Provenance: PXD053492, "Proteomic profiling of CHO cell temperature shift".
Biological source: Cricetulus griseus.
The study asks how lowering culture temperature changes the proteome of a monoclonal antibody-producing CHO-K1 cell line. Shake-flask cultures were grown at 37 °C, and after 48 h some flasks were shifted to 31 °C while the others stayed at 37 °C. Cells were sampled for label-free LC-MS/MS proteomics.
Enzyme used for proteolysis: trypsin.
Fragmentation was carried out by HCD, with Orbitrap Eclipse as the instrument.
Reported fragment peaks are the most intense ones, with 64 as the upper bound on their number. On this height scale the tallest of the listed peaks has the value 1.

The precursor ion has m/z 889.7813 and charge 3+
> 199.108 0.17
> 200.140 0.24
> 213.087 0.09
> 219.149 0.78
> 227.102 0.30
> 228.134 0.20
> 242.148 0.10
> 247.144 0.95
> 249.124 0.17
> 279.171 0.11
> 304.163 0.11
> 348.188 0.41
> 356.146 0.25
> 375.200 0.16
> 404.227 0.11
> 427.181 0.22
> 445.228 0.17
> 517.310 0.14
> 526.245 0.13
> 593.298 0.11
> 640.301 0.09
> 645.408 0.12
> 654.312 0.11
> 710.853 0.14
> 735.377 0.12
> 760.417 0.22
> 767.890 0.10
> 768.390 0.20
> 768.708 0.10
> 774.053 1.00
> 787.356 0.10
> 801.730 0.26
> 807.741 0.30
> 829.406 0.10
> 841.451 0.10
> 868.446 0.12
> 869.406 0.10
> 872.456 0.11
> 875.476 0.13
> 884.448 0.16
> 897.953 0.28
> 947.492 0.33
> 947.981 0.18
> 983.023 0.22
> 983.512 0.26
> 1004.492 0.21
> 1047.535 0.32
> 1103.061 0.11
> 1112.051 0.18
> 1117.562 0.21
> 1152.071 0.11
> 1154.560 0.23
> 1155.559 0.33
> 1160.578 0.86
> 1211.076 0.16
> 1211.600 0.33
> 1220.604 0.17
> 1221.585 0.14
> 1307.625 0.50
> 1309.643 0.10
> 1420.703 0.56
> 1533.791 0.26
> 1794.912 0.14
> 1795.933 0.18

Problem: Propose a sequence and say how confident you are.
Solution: VFTPEEAVNFILSCLEDDKIQTR [0.99]

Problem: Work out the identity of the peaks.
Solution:
- 404.227: y3 +QTR
- 517.310: y4 +I
- 645.408: y5 +K
- 760.417: y6 +D
- 1004.492: y8 +ED
- 1220.604: y10 +CL
- 1307.625: y11 +S
- 654.312: y11^2
- 1420.703: y12 +L
- 710.853: y12^2
- 1533.791: y13 +I
- 1794.912: y15 +NF
- 897.953: y15^2
- 947.492: y16^2 +V
- 983.023: y17^2 +A
- 1047.535: y18^2 +E
- 1112.051: y19^2 +E
- 1160.578: y20^2 +P
- 774.053: y20^3
- 807.741: y21^3 +T
- 247.144: b2 +VF
- 348.188: b3 +T
- 1103.061: y19-18^2
- 1152.071: y20-17^2
- 219.149: a2
- 199.108: int. TP
- 227.102: int. PE
- 242.148: int. IQ
- 249.124: int. FT
- 356.146: int. PEE
- 375.200: int. NFI
- 427.181: int. PEEA